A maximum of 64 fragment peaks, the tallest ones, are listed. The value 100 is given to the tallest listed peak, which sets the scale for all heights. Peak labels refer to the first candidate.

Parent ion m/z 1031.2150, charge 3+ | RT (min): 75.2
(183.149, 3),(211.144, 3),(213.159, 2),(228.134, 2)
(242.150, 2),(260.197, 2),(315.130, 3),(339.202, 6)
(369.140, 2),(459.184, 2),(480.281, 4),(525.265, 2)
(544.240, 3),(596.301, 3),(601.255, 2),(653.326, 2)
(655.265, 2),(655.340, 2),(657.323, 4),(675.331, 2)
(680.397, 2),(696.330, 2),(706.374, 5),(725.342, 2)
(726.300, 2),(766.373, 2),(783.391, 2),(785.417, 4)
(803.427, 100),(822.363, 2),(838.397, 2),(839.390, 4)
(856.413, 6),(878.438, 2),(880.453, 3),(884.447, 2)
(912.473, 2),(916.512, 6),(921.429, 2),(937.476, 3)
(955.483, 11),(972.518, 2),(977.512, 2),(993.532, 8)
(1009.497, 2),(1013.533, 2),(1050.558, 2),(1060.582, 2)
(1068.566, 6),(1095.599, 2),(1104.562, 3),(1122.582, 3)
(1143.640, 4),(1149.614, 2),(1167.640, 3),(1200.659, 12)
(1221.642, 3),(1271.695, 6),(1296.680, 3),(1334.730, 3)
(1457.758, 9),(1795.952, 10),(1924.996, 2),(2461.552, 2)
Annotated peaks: 803.427 is y7; 1200.659 is y11; 955.483 is b10; 1795.952 is y17; 1457.758 is y14; 339.202 is int(PIQ); 1271.695 is y12; 916.512 is y8; 856.413 is b9; 1068.566 is b11; 706.374 is y6; 480.281 is y4; 839.390 is b9-17; 785.417 is y7-18; 657.323 is int(PPEGYL); 1143.640 is y10; 596.301 is int(PIQGEA); 937.476 is b10-18; 1296.680 is b13; 544.240 is int(PPEGY); 315.130 is int(QGE); 211.144 is int(PI); 183.149 is int(PI-28); 1167.640 is b12; 525.265 is int(PIQGE); 260.197 is y2; 242.150 is int(IQ); 1924.996 is y18; 1050.558 is b11-18; 213.159 is int(VL); 1013.533 is y9-17; 838.397 is b9-18; 459.184 is int(NENT); 228.134 is int(IN); 1149.614 is b12-18; 696.330 is b7-18
Peptide: AAINENTAAVLVEPIQGEAGINIPPEGYLK
Assignment confidence: 90%
Next best: none found
Mods: none | Theoretical neutral mass: 3090.6237 Da | Explained intensity: 79% | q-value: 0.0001 | Source protein: Ornithine aminotransferase 2 (rocD2, P60297) | Location: 181-210 | Species: Staphylococcus aureus | Measured neutral mass: 3090.623 Da | Order not shown by the fragments: A1-A9, P14-Q16, G17-E18, I21-N22, P25-E26, G27-Y28, L29-K30

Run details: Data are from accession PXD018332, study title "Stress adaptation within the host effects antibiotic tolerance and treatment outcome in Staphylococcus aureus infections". The sample analysed here came from Staphylococcus aureus. The sample was digested using trypsin. The peptides were measured on Q Exactive.